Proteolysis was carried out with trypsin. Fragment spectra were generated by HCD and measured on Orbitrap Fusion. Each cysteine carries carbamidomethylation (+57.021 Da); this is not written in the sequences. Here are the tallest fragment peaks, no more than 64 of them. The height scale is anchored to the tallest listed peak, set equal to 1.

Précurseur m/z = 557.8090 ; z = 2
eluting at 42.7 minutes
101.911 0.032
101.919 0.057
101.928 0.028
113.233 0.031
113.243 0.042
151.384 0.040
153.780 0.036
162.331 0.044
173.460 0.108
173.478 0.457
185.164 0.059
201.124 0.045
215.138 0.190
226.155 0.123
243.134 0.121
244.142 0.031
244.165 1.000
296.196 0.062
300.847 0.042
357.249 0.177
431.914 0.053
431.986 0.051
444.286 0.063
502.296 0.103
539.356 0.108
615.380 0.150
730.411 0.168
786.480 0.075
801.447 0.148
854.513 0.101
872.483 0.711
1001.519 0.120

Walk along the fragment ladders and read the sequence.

The precursor at m/z 557.8090, charge 2+, has a neutral mass of 1113.603 Da.

y series, read from the C-terminus, starting from water plus a proton (19.018):
y(n) 502.296: +483.278 = a gap, not read here
y(n) 615.380: +113.084 = L/I
y(n) 730.411: +115.031 = D
y(n) 801.447: +71.036 = A
y(n) 872.483: +71.036 = A
y(n) 1001.519: +129.036 = E
MH+ - last y ion: 113.09 = L/I

Partial sequence: LEAADL<483.278>. Read L as L or I.

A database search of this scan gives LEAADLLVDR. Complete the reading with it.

Gap 483.278 -> LVDR (483.281)
Total: 1113.603 Da calculated, 1113.603 Da from the precursor.

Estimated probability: 99%
Marked peaks: 872.483 (y8); 215.138 (a2); 730.411 (y6); 615.380 (y5); 801.447 (y7); 243.134 (b2); 1001.519 (y9); 502.296 (y4)